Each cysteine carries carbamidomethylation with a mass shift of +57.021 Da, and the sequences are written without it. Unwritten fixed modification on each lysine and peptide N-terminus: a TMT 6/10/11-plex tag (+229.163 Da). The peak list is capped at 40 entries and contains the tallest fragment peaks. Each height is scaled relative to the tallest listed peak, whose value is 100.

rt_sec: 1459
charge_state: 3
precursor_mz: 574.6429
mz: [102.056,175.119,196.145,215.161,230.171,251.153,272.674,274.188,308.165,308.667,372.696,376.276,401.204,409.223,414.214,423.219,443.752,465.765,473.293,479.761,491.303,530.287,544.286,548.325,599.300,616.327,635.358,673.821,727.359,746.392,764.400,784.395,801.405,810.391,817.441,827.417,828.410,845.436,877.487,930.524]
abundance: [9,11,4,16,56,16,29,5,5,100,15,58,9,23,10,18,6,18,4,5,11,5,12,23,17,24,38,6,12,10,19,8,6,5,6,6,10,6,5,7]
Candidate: RDDQTLESGDK (confidence 0.99)
Chemical formula: C65[13C]8H122N18[15N]2O27 | Calculated monoisotopic mass: 1720.8997 Da | Precursor error: +4.1 ppm | Explained intensity: 76% | Protein's organism: Mus musculus | Order not fixed by the main ion series: R1-D2
Matched peaks: 376.276 y1, 491.303 y2, 548.325 y3, 635.358 y4, 764.400 y5, 877.487 y6, 251.153 b2(2+), 616.327 b3, 308.667 b3(2+), 372.696 b4(2+), 845.436 b5, 423.219 b5(2+), 479.761 b6(2+), 544.286 b7(2+), 673.821 b10(2+), 473.293 y2-18, 746.392 y5-18, 599.300 b3-17, 727.359 b4-17, 827.417 b5-18, 828.410 b5-17, 414.214 b5-18(2+), 817.441 a5, 102.056 imm(E), 230.171 intact tag

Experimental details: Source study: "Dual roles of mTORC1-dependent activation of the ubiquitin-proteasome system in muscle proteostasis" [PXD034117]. Sampled organism(s): Mus musculus. Recorded for this sample: material: skeletal muscle. The peptides come from proteins digested with trypsin. MS instrument: Q Exactive HF.